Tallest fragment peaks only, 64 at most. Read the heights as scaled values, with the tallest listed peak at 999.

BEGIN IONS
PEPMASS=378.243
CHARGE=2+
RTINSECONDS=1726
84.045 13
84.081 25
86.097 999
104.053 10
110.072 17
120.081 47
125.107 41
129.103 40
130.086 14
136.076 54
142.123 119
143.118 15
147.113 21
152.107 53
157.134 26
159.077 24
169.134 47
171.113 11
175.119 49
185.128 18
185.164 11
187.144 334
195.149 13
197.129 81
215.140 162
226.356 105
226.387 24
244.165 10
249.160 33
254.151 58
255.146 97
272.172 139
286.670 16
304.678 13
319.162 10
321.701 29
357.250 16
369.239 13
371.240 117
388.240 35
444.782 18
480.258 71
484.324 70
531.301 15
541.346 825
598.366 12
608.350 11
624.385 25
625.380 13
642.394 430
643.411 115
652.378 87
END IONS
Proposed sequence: LTGLVPR
Estimated probability: 99%
Formula: C34H62N10O9
Calculated monoisotopic mass: 754.4701 Da
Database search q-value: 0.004
Protein's organism: Homo sapiens
Stretches of unproven order: none
Fragment ions: 86.097 (imm L/I) | 143.118 (GL-CO internal) | 159.077 (TG internal) | 171.113 (GL internal) | 175.119 (y1) | 187.144 (a2) | 197.129 (b2-H2O) | 215.140 (b2) | 244.165 (a3) | 254.151 (b3-H2O) | 255.146 (y2-NH3) | 272.172 (y2) | 321.701 (y6 2+) | 369.239 (prec-H2O 2+) | 371.240 (y3) | 484.324 (y4) | 541.346 (y5) | 624.385 (y6-H2O) | 642.394 (y6)

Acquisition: Sample source (organism): Homo sapiens. Experimental condition: strain: MCF7; material: cells; extract: pan-14-3-3 immunoprecipitation. The protease here was trypsin. Acquired on Orbitrap Exploris 480 with HCD.